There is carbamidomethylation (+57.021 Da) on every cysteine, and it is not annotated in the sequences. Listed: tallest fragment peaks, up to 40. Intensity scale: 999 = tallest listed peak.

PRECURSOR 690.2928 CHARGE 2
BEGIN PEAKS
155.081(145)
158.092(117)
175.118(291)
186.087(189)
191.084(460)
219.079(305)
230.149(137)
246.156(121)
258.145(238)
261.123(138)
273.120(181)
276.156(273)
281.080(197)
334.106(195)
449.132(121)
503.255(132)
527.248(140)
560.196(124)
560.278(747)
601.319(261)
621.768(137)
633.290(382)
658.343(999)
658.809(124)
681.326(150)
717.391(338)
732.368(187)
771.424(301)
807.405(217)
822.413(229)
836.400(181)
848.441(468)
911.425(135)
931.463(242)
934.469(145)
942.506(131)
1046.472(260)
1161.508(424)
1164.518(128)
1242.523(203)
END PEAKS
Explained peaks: 276.16 y2+, 601.32 y5+, 658.34 y6+, 771.42 y7+, 931.46 y8+, 1046.47 y9+, 1161.51 y10+, 219.08 b2+, 334.11 b3+, 449.13 b4+, 258.15 y2-H2O+, 155.08 b2-CH4SO+, 191.08 a2+
Proposed peptide: M[Oxidation]ADDCIGPEVEK
Chance of being right: 99%
Formula: C55H90N14O23S2
Calculated monoisotopic mass: 1378.5745 Da
Intensity explained: 43%
Backbone bonds with an ion: 7 of 11
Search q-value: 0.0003
Observed mass: 1378.571 Da

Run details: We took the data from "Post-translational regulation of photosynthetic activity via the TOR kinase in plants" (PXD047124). The sample was taken from Nicotiana benthamiana. Experimental condition: material: leaf; treatment: biotin labelling; time: 2 h; extract: streptavidin enrichment of biotinylated proteins. Peptides were generated by digestion with trypsin. Recorded with HCD fragmentation (instrument: Q Exactive).